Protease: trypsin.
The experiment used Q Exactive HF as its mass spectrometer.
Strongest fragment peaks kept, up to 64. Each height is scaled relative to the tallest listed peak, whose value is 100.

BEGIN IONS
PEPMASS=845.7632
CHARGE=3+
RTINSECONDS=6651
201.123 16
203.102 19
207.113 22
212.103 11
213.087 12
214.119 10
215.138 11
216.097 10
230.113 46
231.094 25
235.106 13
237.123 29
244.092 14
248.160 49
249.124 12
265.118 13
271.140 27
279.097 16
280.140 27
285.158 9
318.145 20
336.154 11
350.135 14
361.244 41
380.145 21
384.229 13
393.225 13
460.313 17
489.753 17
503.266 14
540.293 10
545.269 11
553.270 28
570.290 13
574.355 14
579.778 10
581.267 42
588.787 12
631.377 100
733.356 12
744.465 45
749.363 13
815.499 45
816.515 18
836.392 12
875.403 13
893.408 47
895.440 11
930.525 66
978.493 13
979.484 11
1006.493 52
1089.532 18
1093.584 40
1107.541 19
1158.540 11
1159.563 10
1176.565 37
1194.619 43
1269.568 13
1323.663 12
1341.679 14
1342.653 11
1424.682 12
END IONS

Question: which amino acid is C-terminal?
K, that is, lysine.

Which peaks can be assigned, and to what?
248.160 [y2 +TK], 361.244 [y3 +L], 460.313 [y4 +V], 574.355 [y5 +N], 631.377 [y6 +G], 744.465 [y7 +L], 815.499 [y8 +A], 930.525 [y9 +D], 1093.584 [y10 +Y], 231.094 [b2 +TE], 581.267 [b5 +VNH], 749.363 [b7 +PA], 836.392 [b8 +S], 893.408 [b9 +G], 1006.493 [b10 +I], 1107.541 [b11 +T], 213.087 [b2-H2O], 875.403 [b9-H2O], 1089.532 [b11-H2O], 545.269 [b11-H2O++], 1176.565 [b12-H2O], 588.787 [b12-H2O++], 1424.682 [b14-H2O], 203.102 [a2], 553.270 [a5], 978.493 [a10], 207.113 [internal SF-CO], 214.119 [internal VN], 215.138 [internal IT], 216.097 [internal ASG], 235.106 [internal SF], 237.123 [internal TY-CO], 249.124 [internal FT], 265.118 [internal TY], 271.140 [internal GNV], 279.097 [internal YD], 318.145 [internal TSF-H2O], 336.154 [internal TSF], 350.135 [internal YDA], 380.145 [internal TYD]

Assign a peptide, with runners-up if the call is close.
TEVNHPASGITSFTYDALGNVLTK (prob. 99%)

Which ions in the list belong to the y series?
y2, y3, y4, y5, y6, y7, y8, y9 and y10.

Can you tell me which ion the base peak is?
m/z 631.377 is due to y6, that is, the last 6 residues (GNVLTK), charge 1+.